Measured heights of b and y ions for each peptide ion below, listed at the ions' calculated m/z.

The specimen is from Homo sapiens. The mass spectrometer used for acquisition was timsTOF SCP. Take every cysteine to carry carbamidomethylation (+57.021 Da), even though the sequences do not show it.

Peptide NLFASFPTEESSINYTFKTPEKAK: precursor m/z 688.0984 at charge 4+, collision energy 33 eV
228.134	30	b2
286.674	51	y5++
346.245	37	y3
375.203	83	b3
446.240	62	b4
533.272	43	b5
572.340	74	y5
663.856	48	y11++
673.388	39	y6
680.340	18	b6
720.398	61	y12++
763.914	48	y13++
801.483	27	y7
807.430	32	y14++
871.952	40	y15++
936.473	53	y16++
948.551	17	y8
986.997	27	y17++
1035.523	66	y18++
1049.599	100	y9
1326.705	21	y11

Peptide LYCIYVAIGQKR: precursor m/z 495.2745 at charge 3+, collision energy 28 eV
277.155	88	b2
386.245	41	y7++
431.272	34	y3
437.185	58	b3
488.294	70	y4
524.319	29	y9++
601.378	42	y5
604.334	42	y10++
672.415	100	y6
685.866	43	y11++
771.484	70	y7
934.547	34	y8
1047.631	25	y9

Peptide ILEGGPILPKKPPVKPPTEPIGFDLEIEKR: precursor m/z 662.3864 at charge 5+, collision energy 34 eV
303.214	54	y2
356.218	39	b3
413.239	48	b4
432.257	42	y3
451.751	91	y7++
545.341	60	y4
553.796	92	y9++
567.314	90	b6
622.392	62	b12++
674.383	100	y5
720.453	47	b14++
787.467	59	y6
870.962	68	y15++
902.494	10	y7
1106.584	77	y9
1219.668	53	y10

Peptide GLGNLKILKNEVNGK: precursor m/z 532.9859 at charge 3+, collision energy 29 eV
318.177	44	y3
342.177	47	b4
417.246	52	y4
526.335	70	b10++
546.288	54	y5
571.848	64	y10++
660.331	61	y6
696.440	9	b7
713.922	100	y13++
788.426	41	y7
809.524	35	b8
901.510	9	y8

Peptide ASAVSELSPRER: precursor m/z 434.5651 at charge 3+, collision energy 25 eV
304.162	20	y2
379.219	22	y6++
416.214	24	b5
443.741	36	y7++
487.257	100	y8++
536.791	43	y9++
557.315	10	y4
572.309	46	y10++
615.826	42	y11++
644.347	29	y5
757.432	40	y6
886.474	25	y7
973.506	38	y8

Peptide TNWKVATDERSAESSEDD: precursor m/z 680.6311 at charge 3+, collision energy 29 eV
249.072	76	y2
378.114	18	y3
402.177	28	b3
458.730	53	b8++
465.146	35	y4
530.272	25	b4
552.178	16	y5
601.302	41	b10++
629.341	15	b5
644.818	35	b11++
680.336	95	b12++
681.221	18	y6
700.378	20	b6
744.857	59	b13++
788.374	28	b14++
801.425	22	b7
831.890	28	b15++
896.411	100	b16++
912.898	42	y16++
953.924	41	b17++
1045.495	38	b9

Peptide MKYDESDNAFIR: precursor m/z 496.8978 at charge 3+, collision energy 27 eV
260.143	30	b2
288.203	51	y2
435.271	100	y3
506.309	52	y4
538.233	44	b4
601.245	21	b10++
620.352	46	y5
667.276	15	b5
735.378	13	y6
869.335	28	b7